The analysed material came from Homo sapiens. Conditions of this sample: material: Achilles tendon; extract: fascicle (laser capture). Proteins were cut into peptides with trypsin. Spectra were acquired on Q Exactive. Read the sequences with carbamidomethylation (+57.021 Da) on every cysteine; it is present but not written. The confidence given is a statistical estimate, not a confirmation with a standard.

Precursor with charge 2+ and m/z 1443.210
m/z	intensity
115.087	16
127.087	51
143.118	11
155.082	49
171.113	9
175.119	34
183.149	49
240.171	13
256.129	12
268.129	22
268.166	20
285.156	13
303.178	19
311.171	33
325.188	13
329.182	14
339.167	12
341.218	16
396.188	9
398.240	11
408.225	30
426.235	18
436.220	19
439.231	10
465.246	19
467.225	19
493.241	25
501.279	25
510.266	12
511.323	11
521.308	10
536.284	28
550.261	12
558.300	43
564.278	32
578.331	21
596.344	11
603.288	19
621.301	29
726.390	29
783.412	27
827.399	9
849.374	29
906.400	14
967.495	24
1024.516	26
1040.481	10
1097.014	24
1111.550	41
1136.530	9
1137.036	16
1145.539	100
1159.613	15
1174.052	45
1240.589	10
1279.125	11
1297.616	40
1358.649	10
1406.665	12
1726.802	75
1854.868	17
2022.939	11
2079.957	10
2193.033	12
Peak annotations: no assignments
Potential peptides: unidentified
Observed mass: 2884.405 Da